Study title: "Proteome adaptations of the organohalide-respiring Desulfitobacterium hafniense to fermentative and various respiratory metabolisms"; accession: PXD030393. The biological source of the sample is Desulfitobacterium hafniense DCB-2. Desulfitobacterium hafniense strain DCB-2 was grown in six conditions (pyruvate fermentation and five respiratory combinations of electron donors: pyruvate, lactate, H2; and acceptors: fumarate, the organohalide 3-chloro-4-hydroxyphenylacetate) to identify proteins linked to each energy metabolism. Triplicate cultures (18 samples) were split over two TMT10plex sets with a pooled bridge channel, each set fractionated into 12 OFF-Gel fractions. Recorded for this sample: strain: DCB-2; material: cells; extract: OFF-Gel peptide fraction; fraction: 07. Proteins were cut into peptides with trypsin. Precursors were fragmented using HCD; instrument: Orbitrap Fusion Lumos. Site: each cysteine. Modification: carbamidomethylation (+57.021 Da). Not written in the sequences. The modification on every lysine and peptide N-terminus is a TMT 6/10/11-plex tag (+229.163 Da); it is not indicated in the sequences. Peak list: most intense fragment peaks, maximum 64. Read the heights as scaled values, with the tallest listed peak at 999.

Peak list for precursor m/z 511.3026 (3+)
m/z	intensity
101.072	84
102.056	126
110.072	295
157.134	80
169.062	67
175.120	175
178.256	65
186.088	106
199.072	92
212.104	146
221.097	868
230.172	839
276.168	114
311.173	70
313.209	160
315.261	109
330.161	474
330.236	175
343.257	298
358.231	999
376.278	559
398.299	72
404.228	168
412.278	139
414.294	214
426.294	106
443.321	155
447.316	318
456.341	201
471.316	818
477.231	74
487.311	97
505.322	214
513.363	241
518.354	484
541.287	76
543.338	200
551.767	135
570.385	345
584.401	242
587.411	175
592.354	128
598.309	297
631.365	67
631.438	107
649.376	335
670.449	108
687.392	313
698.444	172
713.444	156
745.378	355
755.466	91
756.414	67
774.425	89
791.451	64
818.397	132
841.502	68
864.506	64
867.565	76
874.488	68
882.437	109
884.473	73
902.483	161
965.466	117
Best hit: LLGGQGQGSEK - 0.99
Calculated monoisotopic mass: 1530.8772 Da
Backbone bonds with an ion: 10 of 10
Source protein: Flagellar motor switch protein FliM (Dhaf_4143, B8FTQ9)
Protein positions: 131-141
What each peak is: 376.28: y1, 505.32: y2, 592.35: y3, 649.38: y4, 343.26: b1, 456.34: b2, 513.36: b3, 570.39: b4, 698.44: b5, 755.47: b6, 487.31: y2-H2O, 631.37: y4-H2O, 315.26: a1, 670.45: a5, 101.07: Imm-Q, 102.06: Imm-E, 230.17: whole tag